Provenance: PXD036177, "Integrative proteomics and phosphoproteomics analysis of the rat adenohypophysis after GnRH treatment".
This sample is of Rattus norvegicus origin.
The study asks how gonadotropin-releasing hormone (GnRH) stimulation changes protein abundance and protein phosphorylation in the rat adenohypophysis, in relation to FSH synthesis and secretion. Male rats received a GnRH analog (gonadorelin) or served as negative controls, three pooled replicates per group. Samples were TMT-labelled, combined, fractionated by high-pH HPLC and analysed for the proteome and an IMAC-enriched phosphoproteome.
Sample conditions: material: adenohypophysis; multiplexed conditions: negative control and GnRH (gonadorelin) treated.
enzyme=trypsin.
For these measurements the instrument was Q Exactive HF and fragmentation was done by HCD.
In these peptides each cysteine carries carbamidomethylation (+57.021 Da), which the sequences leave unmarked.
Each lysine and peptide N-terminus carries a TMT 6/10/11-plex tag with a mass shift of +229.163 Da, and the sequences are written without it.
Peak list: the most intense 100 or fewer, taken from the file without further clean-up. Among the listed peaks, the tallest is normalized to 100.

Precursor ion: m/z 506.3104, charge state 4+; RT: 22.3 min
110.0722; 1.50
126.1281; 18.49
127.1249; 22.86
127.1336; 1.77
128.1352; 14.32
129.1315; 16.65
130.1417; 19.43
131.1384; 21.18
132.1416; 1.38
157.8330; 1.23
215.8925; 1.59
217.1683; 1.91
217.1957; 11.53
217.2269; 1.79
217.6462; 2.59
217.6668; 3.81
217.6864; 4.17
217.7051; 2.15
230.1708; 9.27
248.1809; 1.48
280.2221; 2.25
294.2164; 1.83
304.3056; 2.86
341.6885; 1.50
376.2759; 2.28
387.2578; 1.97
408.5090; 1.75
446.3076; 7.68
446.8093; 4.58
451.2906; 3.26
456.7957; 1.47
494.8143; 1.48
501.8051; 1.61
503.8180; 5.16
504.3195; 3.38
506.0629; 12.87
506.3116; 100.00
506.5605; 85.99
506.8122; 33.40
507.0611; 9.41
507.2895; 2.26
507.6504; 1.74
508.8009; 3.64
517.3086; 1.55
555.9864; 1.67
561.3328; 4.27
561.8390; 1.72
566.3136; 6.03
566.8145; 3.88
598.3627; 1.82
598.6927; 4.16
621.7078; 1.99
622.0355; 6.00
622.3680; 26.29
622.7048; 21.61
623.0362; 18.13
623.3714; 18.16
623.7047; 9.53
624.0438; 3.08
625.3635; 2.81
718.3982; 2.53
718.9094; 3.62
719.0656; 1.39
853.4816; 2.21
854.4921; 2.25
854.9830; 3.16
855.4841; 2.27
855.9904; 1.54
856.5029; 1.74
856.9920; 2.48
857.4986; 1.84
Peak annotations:
- 376.2759: y1 +K
- 446.3076: y4++ +TGK
- 503.8180: y5++ +D
- 561.3328: y6++ +D
- 625.3635: y7++ +Q
- 718.3982: y8++ +W
- 294.2164: b1++ +K
- 387.2578: b2++ +W
- 451.2906: b3++ +Q
- 508.8009: b4++ +D
- 566.3136: b5++ +D
- 494.8143: y5-H2O++
- 501.8051: prec-H2O++++
- 506.3116: prec++++
- 230.1708: tag ion
- 126.1281: tag reporter
- 127.1249: tag reporter
- 127.1336: tag reporter
- 128.1352: tag reporter
- 129.1315: tag reporter
- 130.1417: tag reporter
- 131.1384: tag reporter
- 132.1416: tag reporter 13C
- 446.8093: y4++ 13C
- 504.3195: y5++ 13C
- 506.5605: prec++++ 13C
- 506.8122: prec++++ 13C2
- 507.0611: prec++++ 13C3
- 561.8390: y6++ 13C
- 566.8145: b5++ 13C
Ranking:
- KWQDDTGKK [0.99]
Elemental formula: C80[13C]16H156N18[15N]4O24 | Monoisotopic mass: 2021.2081 Da | Matched intensity: 68% | Protein: Large ribosomal subunit protein uL3 (Rpl3, P21531) | Location: 136-144 | Protein's organism: Rattus norvegicus